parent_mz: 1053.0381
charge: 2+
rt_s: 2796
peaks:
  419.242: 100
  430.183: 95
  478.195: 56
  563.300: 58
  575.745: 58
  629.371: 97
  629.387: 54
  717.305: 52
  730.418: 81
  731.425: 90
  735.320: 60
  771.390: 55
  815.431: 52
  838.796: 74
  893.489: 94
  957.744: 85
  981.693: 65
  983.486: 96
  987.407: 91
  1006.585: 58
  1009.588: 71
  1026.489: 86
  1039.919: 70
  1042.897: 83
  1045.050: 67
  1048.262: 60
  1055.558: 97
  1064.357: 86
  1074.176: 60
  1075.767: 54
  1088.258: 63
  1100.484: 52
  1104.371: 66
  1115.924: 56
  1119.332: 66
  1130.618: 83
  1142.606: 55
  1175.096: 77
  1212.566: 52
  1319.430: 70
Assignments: 419.242 = y3, 629.371 = y5, 730.418 = y6, 893.489 = y7, 1006.585 = y8, 478.195 = b5, 735.320 = b7, 1212.566 = b12, 717.305 = b7-H2O
Ranking:
1) GGEAYWAGGLHLYTPLPFR 90%
Modifications: none | Formula: C101H141N25O25 | Theoretical neutral mass: 2104.0530 Da | Mass error: +4.1 ppm | Explained intensity: 23% | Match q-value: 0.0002 | Protein match: Sorting and assembly machinery component 50 homolog (Samm50, Q8BGH2) | Species: Mus musculus

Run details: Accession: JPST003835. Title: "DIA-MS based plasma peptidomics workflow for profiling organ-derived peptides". The sample was sourced from Mus musculus. Sample details: material: liver; extract: endogenous peptide extract. Measurement was carried out with no protease digestion. The mass spectrometer was timsTOF HT.